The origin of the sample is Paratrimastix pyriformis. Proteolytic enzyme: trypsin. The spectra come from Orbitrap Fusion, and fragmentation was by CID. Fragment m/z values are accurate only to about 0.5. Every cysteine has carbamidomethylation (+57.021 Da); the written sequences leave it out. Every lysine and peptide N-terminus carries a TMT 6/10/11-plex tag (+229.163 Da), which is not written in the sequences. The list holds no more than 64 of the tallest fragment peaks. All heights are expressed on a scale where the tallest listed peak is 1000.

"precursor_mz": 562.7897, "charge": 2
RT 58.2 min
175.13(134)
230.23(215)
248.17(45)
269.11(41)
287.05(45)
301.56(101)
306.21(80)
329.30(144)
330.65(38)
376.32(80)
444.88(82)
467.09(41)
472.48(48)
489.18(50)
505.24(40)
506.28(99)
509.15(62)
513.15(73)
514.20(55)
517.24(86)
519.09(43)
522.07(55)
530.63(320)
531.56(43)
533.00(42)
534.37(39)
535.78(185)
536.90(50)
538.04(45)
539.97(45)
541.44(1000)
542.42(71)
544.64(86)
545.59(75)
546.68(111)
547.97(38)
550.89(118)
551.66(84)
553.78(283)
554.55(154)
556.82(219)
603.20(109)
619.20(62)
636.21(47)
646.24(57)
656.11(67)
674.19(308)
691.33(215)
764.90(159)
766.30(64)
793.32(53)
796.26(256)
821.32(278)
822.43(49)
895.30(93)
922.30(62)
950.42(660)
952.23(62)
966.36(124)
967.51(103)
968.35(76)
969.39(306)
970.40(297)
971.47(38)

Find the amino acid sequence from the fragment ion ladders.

For the precursor at m/z 562.7897 in charge state 2+, the neutral mass is 1123.565 Da.

y series read C-terminus first; origin at water plus a proton (19.018):
y1 175.13: +156.11 = R
y(n) 636.21: +461.08 = unidentified residues
y(n) 796.26: +160.05 = C(+57.02)
Between the last y ion and the whole peptide (MH+): 328.31 = V with the terminal +229.16

The b series goes from the N-terminus, and its starting value is a proton (1.007):
b1 329.30: +328.29 = V with the terminal +229.16
b2 489.18: +159.88 = C(+57.02)
b3 603.20: +114.02 = N
b4 674.19: +70.99 = A
b5 821.32: +147.13 = F
b6 950.42: +129.10 = E
From: last b ion; to: whole peptide (MH+ - H2O); difference: 156.14 = R

VCNAFER is the matched peptide, and its calculated mass is 1123.565 Da.

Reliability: 99%
Ions assigned:
175.13  y1
287.05  y2-NH3
329.30  b1
489.18  b2
505.24  y4-NH3
553.78  p-H2O++
603.20  b3
619.20  y5-NH3
636.21  y5
646.24  a4
674.19  b4
793.32  a5
796.26  y6
821.32  b5
822.43  b5 isotope
950.42  b6